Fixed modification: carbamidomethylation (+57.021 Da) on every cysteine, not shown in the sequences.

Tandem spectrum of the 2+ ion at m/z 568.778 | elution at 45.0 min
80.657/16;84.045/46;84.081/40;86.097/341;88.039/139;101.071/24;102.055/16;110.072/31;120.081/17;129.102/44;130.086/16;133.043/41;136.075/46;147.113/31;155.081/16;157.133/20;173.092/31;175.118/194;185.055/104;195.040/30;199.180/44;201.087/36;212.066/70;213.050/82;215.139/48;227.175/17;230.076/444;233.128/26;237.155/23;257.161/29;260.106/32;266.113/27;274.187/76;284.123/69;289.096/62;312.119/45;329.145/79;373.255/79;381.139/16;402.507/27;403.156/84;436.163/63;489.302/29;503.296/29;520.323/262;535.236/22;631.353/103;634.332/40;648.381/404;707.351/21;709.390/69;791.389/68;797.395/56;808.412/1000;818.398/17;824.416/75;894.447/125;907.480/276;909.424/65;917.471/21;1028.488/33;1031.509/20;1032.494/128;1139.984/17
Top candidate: DNVCQFVVR (confident)
Theoretical neutral mass: 1135.5444 Da
Residues whose order the peaks leave open: D1-N2
Ion assignments:
mz,ion
175.118,y1
274.187,y2
373.255,y3
520.323,y4
648.381,y5
808.412,y6
907.480,y7
230.076,b2
329.145,b3
257.161,y2-17
503.296,y4-17
631.353,y5-17
791.389,y6-17
212.066,b2-18
213.050,b2-17
312.119,b3-17
88.039,a1
260.106,VC internal
289.096,CQ internal
436.163,CQF internal
535.236,VCQF internal
84.045,imm. Q-17
101.071,imm. Q
120.081,imm. F
133.043,imm. C(cam)

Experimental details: The sample is from Schistosoma mansoni. Conditions of this sample: material: esophageal fragment of adult worm; time: adult, 45 days after mouse infection. Cleavage enzyme: trypsin. The mass spectrometer was Q Exactive HF.